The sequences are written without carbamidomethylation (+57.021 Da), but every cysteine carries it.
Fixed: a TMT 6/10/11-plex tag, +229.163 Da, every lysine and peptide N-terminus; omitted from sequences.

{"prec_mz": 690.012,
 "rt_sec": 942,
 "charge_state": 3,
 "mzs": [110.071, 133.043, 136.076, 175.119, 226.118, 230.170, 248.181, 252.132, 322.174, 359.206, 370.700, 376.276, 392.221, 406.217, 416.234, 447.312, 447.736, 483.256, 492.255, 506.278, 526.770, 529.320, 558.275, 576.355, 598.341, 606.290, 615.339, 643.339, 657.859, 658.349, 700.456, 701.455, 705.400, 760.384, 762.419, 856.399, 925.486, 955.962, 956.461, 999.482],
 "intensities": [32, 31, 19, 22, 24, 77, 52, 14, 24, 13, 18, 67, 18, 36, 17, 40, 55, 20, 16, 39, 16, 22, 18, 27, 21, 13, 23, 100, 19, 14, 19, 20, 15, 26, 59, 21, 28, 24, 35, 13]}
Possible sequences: {"FEHPATACYGEEAK": 0.99}
Mods: only the fixed ones
Elemental formula: C86[13C]8H140N20[15N]2O28S
Theoretical neutral mass: 2067.0137 Da
Backbone bonds with an ion: 11 of 13
Organism: Gallus gallus
Neutral mass: 2067.014 Da
Order not shown by the fragments: F1-E2, T6-A7
Assignments:
mz,ion
376.28,y1 +K
447.31,y2 +A
576.36,y3 +E
705.40,y4 +E
762.42,y5 +G
925.49,y6 +Y
506.28,b2 +FE
643.34,b3 +H
322.17,b3(2+)
370.70,b4(2+) +P
406.22,b5(2+) +A
492.26,b7(2+) +TA
447.74,b6-H2O(2+)
483.26,b7-H2O(2+)
615.34,a3
110.07,imm. H
133.04,imm. C(cam)
136.08,imm. Y
230.17,tag ion

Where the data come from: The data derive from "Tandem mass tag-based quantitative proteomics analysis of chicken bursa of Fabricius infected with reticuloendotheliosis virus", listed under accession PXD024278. Species of origin: Gallus gallus. Conditions of this sample: strain: specific-pathogen-free chicken; material: bursa of Fabricius; fraction: 5. Proteins were subjected to digestion with trypsin. The fragmentation method was HCD, and the measurements were made on Q Exactive Plus.